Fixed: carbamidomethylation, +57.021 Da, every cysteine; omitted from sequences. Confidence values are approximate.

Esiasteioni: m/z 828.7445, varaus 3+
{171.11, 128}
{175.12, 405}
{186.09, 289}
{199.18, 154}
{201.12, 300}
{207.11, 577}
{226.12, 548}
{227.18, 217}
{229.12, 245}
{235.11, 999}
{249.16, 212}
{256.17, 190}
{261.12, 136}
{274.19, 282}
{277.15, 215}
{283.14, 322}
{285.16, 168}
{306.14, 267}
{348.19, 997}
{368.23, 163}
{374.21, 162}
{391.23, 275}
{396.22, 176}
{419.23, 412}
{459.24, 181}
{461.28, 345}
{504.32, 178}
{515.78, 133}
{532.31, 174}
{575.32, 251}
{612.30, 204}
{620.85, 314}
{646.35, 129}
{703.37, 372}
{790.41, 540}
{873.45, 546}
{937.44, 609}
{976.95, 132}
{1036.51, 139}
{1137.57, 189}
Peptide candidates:
1. AYILAPQGLTDGM[Oxidation]TVM[Oxidation]SGATAEVR: very strong, 99%
Chemical formula: C105H174N28O37S2
Calculated monoisotopic mass: 2483.2036 Da
Precursor error: +3.2 ppm
Matched intensity: 80%
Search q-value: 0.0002
Organism: Roseburia intestinalis
Neutral mass: 2483.212 Da
Fragment ions:
{171.11, 128} int(GL)
{175.12, 405} y_1+
{186.09, 289} int(QG)
{199.18, 154} int(IL-CO)
{201.12, 300} int(TV)
{207.11, 577} a_2+
{226.12, 548} int(PQ)
{227.18, 217} int(IL)
{229.12, 245} int(EV)
{235.11, 999} b_2+
{249.16, 212} int(YI-CO)
{256.17, 190} ?
{261.12, 136} ?
{274.19, 282} y_2+
{277.15, 215} int(YI)
{283.14, 322} int(PQG)
{285.16, 168} ?
{306.14, 267} ?
{348.19, 997} b_3+
{368.23, 163} ?
{374.21, 162} ?
{391.23, 275} ?
{396.22, 176} int(PQGL)
{419.23, 412} ?
{459.24, 181} ?
{461.28, 345} b_4+
{504.32, 178} a_5+
{515.78, 133} ?
{532.31, 174} b_5+
{575.32, 251} y_5+
{612.30, 204} int(PQGLTD)
{620.85, 314} ?
{646.35, 129} y_6+
{703.37, 372} y_7+
{790.41, 540} y_8+
{873.45, 546} y_9-CH4SO+
{937.44, 609} y_9+
{976.95, 132} y_19++
{1036.51, 139} y_10+
{1137.57, 189} y_11+

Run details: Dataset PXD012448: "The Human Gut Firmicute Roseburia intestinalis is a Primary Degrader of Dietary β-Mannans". Biological source: Roseburia intestinalis L1-82. Sample details: strain: L1-82; genome: PRJNA30005; medium: YCFA with 0.5% acetylated galactoglucomannan; time: mid-exponential phase. Digestion enzyme: trypsin. Data were collected with HCD fragmentation on Q Exactive.